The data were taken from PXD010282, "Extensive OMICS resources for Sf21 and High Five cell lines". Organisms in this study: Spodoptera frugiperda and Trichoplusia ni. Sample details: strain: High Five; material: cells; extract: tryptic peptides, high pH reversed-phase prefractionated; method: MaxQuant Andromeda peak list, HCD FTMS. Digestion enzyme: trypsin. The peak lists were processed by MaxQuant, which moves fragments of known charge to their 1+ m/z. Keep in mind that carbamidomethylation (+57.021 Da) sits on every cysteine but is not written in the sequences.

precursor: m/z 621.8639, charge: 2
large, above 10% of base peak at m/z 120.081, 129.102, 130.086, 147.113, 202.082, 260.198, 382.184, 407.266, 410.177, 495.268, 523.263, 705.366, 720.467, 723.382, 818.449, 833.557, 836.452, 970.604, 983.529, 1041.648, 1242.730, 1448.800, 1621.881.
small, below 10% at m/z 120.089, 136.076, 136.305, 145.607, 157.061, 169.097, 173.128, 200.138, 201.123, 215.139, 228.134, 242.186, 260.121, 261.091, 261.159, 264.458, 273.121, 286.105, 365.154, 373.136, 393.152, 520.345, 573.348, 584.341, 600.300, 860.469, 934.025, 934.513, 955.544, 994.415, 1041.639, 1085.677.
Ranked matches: {"SNAHIVTLFLK": 0.99}
Formula: C58H95N15O15; Monoisotopic mass: 1241.7132 Da; Bonds covered: 8 of 10; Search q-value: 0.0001; Protein: Transportin-3 (LOC113497709, A0A7E5VXY6); Observed mass: 1241.713 Da; Order not fixed by the main ion series: S1-N2, V6-T7
What each peak is:
120.081	Imm-F
129.102	y1-H2O+
130.086	y1-NH3+
147.113	y1+
173.128	int(VT-CO)
201.123	int(VT)
202.082	b2+
215.139	int(TL)
242.186	y2-H2O+
260.198	y2+
261.159	int(LF)
273.121	b3+
382.184	a4+
393.152	b4-NH3+
407.266	y3+
410.177	b4+
495.268	a5+
520.345	y4+
523.263	b5+
705.366	b7-H2O+
720.467	y6+
723.382	b7+
818.449	b8-H2O+
833.557	y7+
836.452	b8+
970.604	y8+
983.529	b9+
1041.648	y9+
1242.730	parent+